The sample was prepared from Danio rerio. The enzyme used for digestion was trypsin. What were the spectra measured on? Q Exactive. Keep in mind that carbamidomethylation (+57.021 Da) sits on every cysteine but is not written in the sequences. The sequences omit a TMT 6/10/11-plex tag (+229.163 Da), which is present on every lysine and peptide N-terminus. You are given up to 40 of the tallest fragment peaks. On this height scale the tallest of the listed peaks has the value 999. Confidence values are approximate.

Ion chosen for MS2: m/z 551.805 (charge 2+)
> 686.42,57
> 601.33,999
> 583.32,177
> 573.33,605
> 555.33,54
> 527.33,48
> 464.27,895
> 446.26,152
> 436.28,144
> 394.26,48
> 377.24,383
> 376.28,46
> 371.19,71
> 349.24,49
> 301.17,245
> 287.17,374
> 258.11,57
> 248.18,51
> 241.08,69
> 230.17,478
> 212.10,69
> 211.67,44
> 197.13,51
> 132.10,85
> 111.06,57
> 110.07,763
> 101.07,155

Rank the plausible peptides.
  FSHIQEI (highly likely)

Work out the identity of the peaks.
132.10 is y1, 377.24 is b1, 464.27 is b2, 601.33 is b3, 371.19 is y3-18, 446.26 is b2-18, 583.32 is b3-18, 349.24 is a1, 436.28 is a2, 573.33 is a3, 258.11 is int QE, 101.07 is immonium Q, 110.07 is immonium H, 230.17 is whole tag

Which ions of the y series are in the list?
y1.